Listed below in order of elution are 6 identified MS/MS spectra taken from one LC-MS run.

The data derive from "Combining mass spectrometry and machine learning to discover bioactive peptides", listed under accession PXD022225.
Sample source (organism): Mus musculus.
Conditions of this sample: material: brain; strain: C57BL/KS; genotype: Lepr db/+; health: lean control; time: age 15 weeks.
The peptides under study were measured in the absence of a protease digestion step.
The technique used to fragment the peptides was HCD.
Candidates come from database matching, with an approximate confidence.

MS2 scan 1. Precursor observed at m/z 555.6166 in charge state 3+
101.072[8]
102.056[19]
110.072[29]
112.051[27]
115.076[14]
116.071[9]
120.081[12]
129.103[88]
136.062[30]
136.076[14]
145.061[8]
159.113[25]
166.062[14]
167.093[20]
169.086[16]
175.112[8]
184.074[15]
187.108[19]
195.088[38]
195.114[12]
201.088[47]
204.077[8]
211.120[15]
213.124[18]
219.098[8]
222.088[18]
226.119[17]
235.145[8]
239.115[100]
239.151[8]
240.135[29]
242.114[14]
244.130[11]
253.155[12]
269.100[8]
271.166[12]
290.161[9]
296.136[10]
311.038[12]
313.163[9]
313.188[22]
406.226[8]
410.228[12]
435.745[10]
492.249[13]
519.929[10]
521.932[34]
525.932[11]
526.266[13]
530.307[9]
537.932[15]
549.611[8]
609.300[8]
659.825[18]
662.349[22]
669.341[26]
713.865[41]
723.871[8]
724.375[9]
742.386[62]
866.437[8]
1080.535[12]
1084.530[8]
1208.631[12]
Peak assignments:
219.098 → y2 +EA
1084.530 → y9
713.865 → y13^2
521.932 → y14^3 +H
239.115 → b2 +TH
296.136 → b3 +G
659.825 → b12^2
723.871 → b13^2 +K
201.088 → y2-18
211.120 → a2
549.611 → prec-18^3
226.119 → internal GSV-18
244.130 → internal GSV
102.056 → immonium E
110.072 → immonium H
136.076 → immonium Y
724.375 → b13^2 iso1
Possible peptides:
1) THGSVVSTRTYEKEA (confidence 90%)
Calculated mass: 1663.8166 Da | Explained intensity: 33% | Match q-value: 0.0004

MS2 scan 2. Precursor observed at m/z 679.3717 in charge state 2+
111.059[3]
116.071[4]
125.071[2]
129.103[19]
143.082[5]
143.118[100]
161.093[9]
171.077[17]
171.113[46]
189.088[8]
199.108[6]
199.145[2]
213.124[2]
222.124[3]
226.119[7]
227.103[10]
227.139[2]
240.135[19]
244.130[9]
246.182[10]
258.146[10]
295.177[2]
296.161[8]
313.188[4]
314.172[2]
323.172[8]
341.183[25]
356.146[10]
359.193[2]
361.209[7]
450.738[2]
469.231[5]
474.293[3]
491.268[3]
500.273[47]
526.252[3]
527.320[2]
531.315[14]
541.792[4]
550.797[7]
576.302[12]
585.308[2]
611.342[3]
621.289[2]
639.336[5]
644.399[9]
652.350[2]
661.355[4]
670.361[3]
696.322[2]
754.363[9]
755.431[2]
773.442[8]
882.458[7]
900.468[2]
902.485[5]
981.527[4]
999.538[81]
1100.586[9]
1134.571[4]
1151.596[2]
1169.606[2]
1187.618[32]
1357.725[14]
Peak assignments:
246.182 → y2 +KV
361.209 → y3 +D
474.293 → y4 +L
531.315 → y5 +G
644.399 → y6 +L
773.442 → y7 +E
902.485 → y8 +E
999.538 → y9 +P
500.273 → y9^2
1100.586 → y10 +T
550.797 → y10^2
1187.618 → y11 +S
171.113 → b2 +GI
258.146 → b3 +S
359.193 → b4 +T
755.431 → y7-18
981.527 → y9-18
491.268 → y9-18^2
541.792 → y10-18^2
1169.606 → y11-18
585.308 → y11-18^2
240.135 → b3-18
341.183 → b4-18
696.322 → b7-18
143.118 → a2
670.361 → prec-18^2
1357.725 → prec
161.093 → internal ST-28
171.077 → internal ST-18
189.088 → internal ST
199.108 → internal TP
227.103 → internal PE
244.130 → internal DK
356.146 → internal PEE
469.231 → internal PEEL
526.252 → internal PEELG
639.336 → internal PEELGL
Possible peptides:
1) GISTPEELGLDKV (confidence 99%)
Calculated mass: 1356.7137 Da | Explained intensity: 82% | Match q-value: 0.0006

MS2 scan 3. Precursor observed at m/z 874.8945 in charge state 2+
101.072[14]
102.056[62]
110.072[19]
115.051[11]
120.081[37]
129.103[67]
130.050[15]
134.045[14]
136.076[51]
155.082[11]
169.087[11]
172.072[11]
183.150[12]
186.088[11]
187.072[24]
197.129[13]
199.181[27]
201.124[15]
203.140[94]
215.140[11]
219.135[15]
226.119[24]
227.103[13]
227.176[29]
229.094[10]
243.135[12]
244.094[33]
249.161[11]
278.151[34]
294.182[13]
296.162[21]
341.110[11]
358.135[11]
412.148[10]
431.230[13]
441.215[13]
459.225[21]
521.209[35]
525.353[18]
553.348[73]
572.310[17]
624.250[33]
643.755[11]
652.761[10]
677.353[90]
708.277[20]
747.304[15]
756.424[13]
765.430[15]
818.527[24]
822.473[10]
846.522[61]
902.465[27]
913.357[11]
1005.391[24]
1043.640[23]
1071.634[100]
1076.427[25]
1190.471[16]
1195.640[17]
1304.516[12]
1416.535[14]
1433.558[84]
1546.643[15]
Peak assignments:
203.140 → y2 +LA
521.209 → b4
747.304 → b6 +PE
1005.391 → b8 +EE
1076.427 → b9 +A
1190.471 → b10 +N
1304.516 → b12 +GG
1433.558 → b13 +E
1546.643 → b14 +I
1416.535 → b13-17
229.094 → internal NGG
244.094 → internal GGE
358.135 → internal NGGE
102.056 → immonium E
136.076 → immonium Y
Possible peptides:
1) YPMEPEEEANGGEILA (confidence 99%)
Calculated mass: 1747.7611 Da | Explained intensity: 31% | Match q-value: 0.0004

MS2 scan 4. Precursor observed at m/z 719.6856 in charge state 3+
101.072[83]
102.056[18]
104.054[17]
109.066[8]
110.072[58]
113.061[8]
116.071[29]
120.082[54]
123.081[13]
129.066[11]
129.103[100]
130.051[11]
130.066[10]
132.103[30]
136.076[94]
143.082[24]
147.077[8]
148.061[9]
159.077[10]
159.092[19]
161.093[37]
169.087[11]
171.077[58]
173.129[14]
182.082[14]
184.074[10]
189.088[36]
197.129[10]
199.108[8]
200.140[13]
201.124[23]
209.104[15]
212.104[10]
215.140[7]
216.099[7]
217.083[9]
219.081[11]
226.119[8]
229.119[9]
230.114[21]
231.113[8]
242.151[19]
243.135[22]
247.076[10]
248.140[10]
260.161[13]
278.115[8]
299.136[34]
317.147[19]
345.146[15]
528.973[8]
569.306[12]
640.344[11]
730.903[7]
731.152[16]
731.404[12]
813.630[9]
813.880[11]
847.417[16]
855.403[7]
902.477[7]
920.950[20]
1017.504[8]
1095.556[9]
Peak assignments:
132.103 → y1 +L
260.161 → y2 +Q
569.306 → y5 +HAT
640.344 → y6 +A
902.477 → y8 +YV
1017.504 → y9 +D
847.417 → y16^2
920.950 → y17^2 +F
189.088 → b2 +ST
317.147 → b3 +Q
242.151 → y2-18
243.135 → y2-17
171.077 → b2-18
299.136 → b3-18
161.093 → a2
200.140 → internal AK
209.104 → internal AH
212.104 → internal TQ-18
230.114 → internal TQ
278.115 → internal GGY
101.072 → immonium Q
102.056 → immonium E
110.072 → immonium H
120.082 → immonium F
136.076 → immonium Y
Possible peptides:
1) STQFGGYAKEADYVAHATQL (confidence 90%)
Calculated mass: 2156.0174 Da | Explained intensity: 57% | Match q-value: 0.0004

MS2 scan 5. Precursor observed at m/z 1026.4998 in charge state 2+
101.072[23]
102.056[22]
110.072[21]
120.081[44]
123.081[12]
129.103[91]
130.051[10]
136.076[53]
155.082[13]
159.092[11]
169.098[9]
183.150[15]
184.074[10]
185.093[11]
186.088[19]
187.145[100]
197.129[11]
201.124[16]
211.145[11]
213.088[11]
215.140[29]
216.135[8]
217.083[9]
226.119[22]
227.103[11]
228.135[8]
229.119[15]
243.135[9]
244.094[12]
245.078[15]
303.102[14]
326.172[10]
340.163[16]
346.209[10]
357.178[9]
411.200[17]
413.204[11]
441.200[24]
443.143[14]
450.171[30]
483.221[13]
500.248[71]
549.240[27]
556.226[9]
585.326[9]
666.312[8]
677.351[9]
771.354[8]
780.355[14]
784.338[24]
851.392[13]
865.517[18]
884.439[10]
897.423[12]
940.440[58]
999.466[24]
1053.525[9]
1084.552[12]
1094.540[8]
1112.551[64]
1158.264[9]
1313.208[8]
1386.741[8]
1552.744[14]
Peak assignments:
500.248 → y6
940.440 → y10
1053.525 → y11 +I
216.135 → b2 +SK
771.354 → b7
884.439 → b8 +L
999.466 → b9 +D
1112.551 → b10 +I
1552.744 → b14
483.221 → y6-17
1094.540 → b10-18
1084.552 → a10
226.119 → internal PGA
326.172 → internal DIP
340.163 → internal PGAN
411.200 → internal PGANA
441.200 → internal PLDD
443.143 → internal PDDD
556.226 → internal PDDDI
Possible peptides:
1) SKPDDDILDIPLDDPGANAA (confidence 90%)
Calculated mass: 2050.9695 Da | Explained intensity: 32% | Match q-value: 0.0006

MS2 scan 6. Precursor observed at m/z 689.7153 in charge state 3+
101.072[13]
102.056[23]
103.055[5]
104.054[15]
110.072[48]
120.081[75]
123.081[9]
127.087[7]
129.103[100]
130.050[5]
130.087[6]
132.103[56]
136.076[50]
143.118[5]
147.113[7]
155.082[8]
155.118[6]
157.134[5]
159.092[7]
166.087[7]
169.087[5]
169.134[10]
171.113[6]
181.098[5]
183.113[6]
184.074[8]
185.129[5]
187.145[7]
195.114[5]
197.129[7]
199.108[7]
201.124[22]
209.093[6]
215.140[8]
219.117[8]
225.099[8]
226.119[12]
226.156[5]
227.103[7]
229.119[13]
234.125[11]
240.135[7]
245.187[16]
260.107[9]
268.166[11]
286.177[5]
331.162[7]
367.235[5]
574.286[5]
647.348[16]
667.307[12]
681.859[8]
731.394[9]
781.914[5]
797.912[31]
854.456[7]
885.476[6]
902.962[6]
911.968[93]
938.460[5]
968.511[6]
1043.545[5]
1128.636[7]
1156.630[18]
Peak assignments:
132.103 → y1 +L
245.187 → y2 +L
885.476 → b7
1043.545 → b9 +AS
1156.630 → b10 +I
647.348 → b11^2 +H
797.912 → b14^2 +SVD
854.456 → b15^2 +L
911.968 → b16^2 +D
968.511 → b17^2 +L
681.859 → b12-18^2
731.394 → b13-18^2
902.962 → b16-18^2
234.125 → a2
1128.636 → a10
157.134 → internal IA-28
183.113 → internal SI-18
185.129 → internal IA
201.124 → internal SI
225.099 → internal HS
229.119 → internal DL
110.072 → immonium H
120.081 → immonium F
159.092 → immonium W
Possible peptides:
1) NFWRAPIASIHSVDLDLL (confidence 90%)
Calculated mass: 2066.0949 Da | Explained intensity: 52% | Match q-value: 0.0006